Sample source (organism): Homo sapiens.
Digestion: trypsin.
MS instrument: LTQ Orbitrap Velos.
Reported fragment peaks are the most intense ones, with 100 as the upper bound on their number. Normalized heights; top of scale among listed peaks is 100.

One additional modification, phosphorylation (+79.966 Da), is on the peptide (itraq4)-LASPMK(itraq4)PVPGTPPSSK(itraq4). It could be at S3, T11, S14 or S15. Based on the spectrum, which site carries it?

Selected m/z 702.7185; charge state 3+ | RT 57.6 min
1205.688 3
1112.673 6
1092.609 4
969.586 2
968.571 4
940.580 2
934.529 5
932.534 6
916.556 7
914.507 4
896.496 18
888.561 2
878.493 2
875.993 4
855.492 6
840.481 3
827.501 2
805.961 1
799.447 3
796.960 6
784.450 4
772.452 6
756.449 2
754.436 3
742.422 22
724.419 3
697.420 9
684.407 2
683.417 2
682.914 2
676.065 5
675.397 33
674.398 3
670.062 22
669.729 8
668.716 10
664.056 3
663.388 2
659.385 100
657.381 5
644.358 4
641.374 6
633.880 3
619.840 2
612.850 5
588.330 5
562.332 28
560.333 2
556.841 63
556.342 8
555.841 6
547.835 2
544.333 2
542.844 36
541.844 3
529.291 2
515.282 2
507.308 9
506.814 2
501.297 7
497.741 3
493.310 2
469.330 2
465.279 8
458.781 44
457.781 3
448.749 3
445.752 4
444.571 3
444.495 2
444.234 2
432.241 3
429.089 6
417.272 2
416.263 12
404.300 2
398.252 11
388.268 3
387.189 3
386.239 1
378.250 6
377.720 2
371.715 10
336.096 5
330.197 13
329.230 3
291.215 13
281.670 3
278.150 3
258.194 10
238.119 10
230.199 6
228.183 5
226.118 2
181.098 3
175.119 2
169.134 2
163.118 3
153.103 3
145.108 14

The modification is located at T11, i.e. (itraq4)-LASPMK(itraq4)PVPGT(ph)PPSSK(itraq4). Localization to T11 is in line with y(5)^2+ at 330.197, y(4) at 562.332 and y(5) at 659.385; localization to S14 is not. T11, not S15, is consistent with y(5)^2+ at 330.197, y(4) at 562.332 and y(5) at 659.385. T11, not S3, is consistent with b(3) at 416.263, b(6)^2+ at 458.781 and b(8)^2+ at 556.841.

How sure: near certain
Assigned peaks:
y(1) 291.215
y(2) 378.250
y(3) 465.279
y(4) 562.332
y(4)^2+ 281.670
y(5) 659.385
y(5)^2+ 330.197
y(8)^2+ 497.741
b(1) 258.194
b(2) 329.230
b(3) 416.263
b(5) 644.358
b(6) 916.556
b(6)^2+ 458.781
b(7)^2+ 507.308
b(8) 1112.673
b(8)^2+ 556.841
b(10)^2+ 633.880
y(5)-H2O 641.374
y(6)-H3PO4 742.422
y(6)-H3PO4^2+ 371.715
y(7)-H3PO4 799.447
y(8)-H3PO4 896.496
y(8)-H3PO4^2+ 448.749
y(10)-H3PO4 1092.609
y(11)-H3PO4^2+ 682.914
y(13)-H3PO4^2+ 796.960
y(14)-H3PO4^2+ 840.481
y(15)-H3PO4^2+ 875.993
b(3)-H2O 398.252
b(8)-H2O^2+ 547.835
b(11)-H3PO4^2+ 675.397
b(13)-H3PO4^2+ 772.452
a(1) 230.199
a(3) 388.268
a(6) 888.561
precursor-H3PO4^3+ 670.062
PGT(ph) internal 336.096
K(itraq4)PV internal 469.330
PMK(itraq4) internal 501.297
SPMK(itraq4) internal 588.330
PMK(itraq4)PV internal 697.420
whole tag 145.108
b(3) 13C 417.272
y(11)-H3PO4^2+ 13C 683.417